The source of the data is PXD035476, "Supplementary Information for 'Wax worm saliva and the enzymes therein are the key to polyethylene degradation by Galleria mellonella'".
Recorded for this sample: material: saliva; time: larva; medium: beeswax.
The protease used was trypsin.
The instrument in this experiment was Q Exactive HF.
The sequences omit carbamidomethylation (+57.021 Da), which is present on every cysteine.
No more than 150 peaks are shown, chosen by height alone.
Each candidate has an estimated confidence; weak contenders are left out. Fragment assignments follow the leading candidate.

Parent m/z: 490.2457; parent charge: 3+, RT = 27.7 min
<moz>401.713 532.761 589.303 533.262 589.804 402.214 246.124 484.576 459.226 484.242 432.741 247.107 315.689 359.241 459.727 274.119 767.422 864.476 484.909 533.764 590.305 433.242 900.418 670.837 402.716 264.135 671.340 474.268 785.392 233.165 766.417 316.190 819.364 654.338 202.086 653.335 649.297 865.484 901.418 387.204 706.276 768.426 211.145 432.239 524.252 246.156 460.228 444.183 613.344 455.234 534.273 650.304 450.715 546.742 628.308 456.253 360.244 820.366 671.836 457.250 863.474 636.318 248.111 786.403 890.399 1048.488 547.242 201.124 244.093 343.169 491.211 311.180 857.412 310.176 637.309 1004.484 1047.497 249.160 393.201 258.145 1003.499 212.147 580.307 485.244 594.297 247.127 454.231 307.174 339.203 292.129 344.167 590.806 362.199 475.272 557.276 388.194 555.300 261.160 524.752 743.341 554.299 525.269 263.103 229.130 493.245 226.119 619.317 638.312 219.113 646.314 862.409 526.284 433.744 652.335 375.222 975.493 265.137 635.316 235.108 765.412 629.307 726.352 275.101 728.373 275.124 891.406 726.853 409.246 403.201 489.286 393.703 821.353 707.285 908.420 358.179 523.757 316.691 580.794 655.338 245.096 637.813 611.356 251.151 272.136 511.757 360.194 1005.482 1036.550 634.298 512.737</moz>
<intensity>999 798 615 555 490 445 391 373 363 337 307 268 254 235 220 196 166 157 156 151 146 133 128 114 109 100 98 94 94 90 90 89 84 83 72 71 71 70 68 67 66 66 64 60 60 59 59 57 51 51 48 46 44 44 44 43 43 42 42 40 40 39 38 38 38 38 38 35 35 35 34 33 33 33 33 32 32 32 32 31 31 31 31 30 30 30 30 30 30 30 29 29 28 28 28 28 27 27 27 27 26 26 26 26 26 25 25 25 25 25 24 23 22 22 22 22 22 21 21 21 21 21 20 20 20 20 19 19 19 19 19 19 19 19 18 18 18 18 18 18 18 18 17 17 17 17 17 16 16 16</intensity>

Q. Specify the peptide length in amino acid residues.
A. 12 residues in total.

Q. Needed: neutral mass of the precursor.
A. 1467.715 Da = 3 × (m/z − 1.00728).

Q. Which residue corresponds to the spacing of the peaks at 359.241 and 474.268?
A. Gap of 115.027 observed, consistent with residue mass 115.027 for aspartate (D).

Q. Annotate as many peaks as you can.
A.
401.713	y7^2+
532.761	y9^2+
589.303	y10^2+
533.262	y9^2+ isotope
589.804	y10^2+ isotope
402.214	y7^2+ isotope
484.576	parent-H2O^3+ isotope
459.226	y8^2+
484.242	parent-H2O^3+
315.689	y5^2+
359.241	y3
459.727	y8^2+ isotope
274.119	b2-H2O
484.909	parent-H2O^3+ 2nd isotope
533.764	y9^2+ 2nd isotope
590.305	y10^2+ 2nd isotope
900.418	y8-NH3
670.837	y11^2+
402.716	y7^2+ 2nd isotope
264.135	a2
671.340	y11^2+ isotope
474.268	y4
785.392	y7-NH3
233.165	int. LF-CO
316.190	y5^2+ isotope
649.297	b5-H2O
901.418	y8-NH3 isotope
387.204	b3-H2O
524.252	y9-NH3^2+
246.156	y2
460.228	y8^2+ 2nd isotope
444.183	int. DGDR
613.344	y5-NH3
534.273	b4-H2O
650.304	b5-H2O isotope
450.715	y8-NH3^2+
546.742	b9-H2O^2+
456.253	y4-H2O
360.244	y3 isotope
671.836	y11^2+ 2nd isotope
547.242	b9-H2O^2+ isotope
1047.497	y9-NH3
393.201	y7-NH3^2+
485.244	parent-H2O^3+ 3rd isotope
307.174	y5-NH3^2+
292.129	b2
590.806	y10^2+ 3rd isotope
475.272	y4 isotope
261.160	int. LF
524.752	y9-NH3^2+ isotope
263.103	int. FD
229.130	y2-NH3
265.137	a2 isotope
235.108	int. FD-CO
275.101	b2-NH3
728.373	y6-NH3
275.124	b2-H2O isotope
393.703	y7-NH3^2+ isotope
821.353	b7-H2O
523.757	y9-H2O^2+
316.691	y5^2+ 2nd isotope
580.794	y10-NH3^2+
272.136	int. DR

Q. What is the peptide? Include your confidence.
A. QYLFDGDRDIAR
P(correct): 99%

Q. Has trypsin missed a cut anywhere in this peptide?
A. Yes, 1; the enzyme did not cut after R8.

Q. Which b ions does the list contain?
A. b2.

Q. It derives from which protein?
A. Beta-galactosidase (LOC113517594, A0ABM3MGP1), residues 126 to 137.

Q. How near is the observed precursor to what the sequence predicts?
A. Calculation gives m/z 490.2442, hence an error of +3.1 ppm.